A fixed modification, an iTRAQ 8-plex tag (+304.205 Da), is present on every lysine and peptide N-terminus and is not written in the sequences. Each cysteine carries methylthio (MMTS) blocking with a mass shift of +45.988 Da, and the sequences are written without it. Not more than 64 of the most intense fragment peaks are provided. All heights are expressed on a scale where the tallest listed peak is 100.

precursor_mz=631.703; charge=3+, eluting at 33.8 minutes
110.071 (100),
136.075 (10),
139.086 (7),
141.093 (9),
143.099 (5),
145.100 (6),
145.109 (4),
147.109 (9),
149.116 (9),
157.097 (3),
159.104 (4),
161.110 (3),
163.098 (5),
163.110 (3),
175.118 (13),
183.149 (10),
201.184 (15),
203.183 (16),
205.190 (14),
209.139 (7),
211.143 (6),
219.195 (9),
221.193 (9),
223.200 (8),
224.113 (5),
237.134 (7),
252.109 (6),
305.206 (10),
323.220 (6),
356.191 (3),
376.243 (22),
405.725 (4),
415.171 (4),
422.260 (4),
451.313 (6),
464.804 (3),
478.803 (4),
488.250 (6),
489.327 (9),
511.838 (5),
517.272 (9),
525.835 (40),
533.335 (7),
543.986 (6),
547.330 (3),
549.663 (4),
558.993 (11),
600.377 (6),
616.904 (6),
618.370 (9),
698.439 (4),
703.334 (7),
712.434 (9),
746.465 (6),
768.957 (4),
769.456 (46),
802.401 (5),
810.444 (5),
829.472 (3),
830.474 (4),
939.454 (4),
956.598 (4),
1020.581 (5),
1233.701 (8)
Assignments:
- 356.19: y3
- 376.24: b1
- 489.33: b2
- 618.37: b3
- 525.84: b4++
- 712.43: b7++
- 769.46: b8++
- 829.47: b9-NH3++
- 183.15: internal PI-CO
- 209.14: internal HV-CO
- 211.14: internal PI
- 237.13: internal HV
- 415.17: internal YNH
- 110.07: imm H
- 136.08: imm Y
Best match: AIEKPIYNHVT (probable)
Modified residues: only the fixed ones; Molecular formula: C73[13C]14H141N21[15N]2O23; Intensity explained: 47%; Backbone bonds with an ion: 6 of 10; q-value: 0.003; Precursor neutral mass: 1892.087 Da; Specificity: one end was not made by the enzyme

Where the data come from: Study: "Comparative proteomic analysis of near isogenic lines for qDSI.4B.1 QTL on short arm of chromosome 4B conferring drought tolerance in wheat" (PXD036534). The sample under study is from Triticum aestivum. Experimental condition: strain: near-isogenic line pair qDSI.4B.1-8; material: flag leaf; time: 7 days after anthesis; fraction: 8. The proteins were cleaved with trypsin. The measurements were made on Q Exactive HF.